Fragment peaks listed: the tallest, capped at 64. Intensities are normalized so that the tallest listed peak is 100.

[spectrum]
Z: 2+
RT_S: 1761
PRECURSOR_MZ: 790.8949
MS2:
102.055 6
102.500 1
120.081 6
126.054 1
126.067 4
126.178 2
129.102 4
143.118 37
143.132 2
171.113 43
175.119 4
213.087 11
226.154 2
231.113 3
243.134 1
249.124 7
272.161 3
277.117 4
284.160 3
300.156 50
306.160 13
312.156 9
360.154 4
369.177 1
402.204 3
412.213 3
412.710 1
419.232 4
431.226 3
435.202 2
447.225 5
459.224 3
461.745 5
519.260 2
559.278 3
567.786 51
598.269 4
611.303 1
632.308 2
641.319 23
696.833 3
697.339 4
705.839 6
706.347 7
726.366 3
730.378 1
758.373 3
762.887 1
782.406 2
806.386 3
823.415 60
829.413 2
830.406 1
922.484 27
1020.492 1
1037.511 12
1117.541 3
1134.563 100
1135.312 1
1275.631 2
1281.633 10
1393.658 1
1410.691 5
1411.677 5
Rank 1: GIEFPDVPKYEMR [confident]
PTMs: none; Elemental formula: C72H109N17O21S; Mass error: +3.0 ppm; Explained intensity: 92%; Bonds covered: 11 of 12; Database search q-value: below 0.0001; Protein: Type-2 serine--tRNA ligase (serS, O30520); Residues: 415-427; Species: Methanococcus maripaludis
What each peak is:
m/z 102.055: Imm-E
m/z 120.081: Imm-F
m/z 143.118: a2
m/z 171.113: b2
m/z 175.119: y1
m/z 213.087: int PD
m/z 226.154: int PK
m/z 243.134: int IE
m/z 249.124: int EF-CO
m/z 272.161: a3
m/z 277.117: int EF
m/z 300.156: b3
m/z 306.160: y2
m/z 312.156: int PDV
m/z 360.154: int FPD
m/z 412.213: y6 2+
m/z 419.232: a4
m/z 435.202: y3
m/z 447.225: b4
m/z 459.224: int FPDV
m/z 461.745: y7 2+
m/z 519.260: y8 2+
m/z 559.278: y9-NH3 2+
m/z 567.786: y9 2+
m/z 598.269: y4
m/z 641.319: y10 2+
m/z 696.833: y11-H2O 2+
m/z 697.339: y11-H2O 2+ M+1
m/z 705.839: y11 2+
m/z 706.347: y11 2+ M+1
m/z 726.366: y5
m/z 730.378: a7
m/z 758.373: b7
m/z 806.386: y6-NH3
m/z 823.415: y6
m/z 922.484: y7
m/z 1020.492: y8-NH3
m/z 1037.511: y8
m/z 1117.541: y9-NH3
m/z 1134.563: y9
m/z 1275.631: b11
m/z 1281.633: y10
m/z 1393.658: y11-NH3

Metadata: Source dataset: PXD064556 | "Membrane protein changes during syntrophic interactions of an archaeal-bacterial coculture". Species listed for the study: Nitratidesulfovibrio vulgaris str. Hildenborough and Methanococcus maripaludis S2. Conditions of this sample: treatment: monoculture; material: whole cells; medium: CCMA medium, anaerobic, 37 °C; time: stationary phase. The proteins were cleaved with trypsin. Fragmentation was carried out by HCD, with Orbitrap Exploris 480 as the instrument.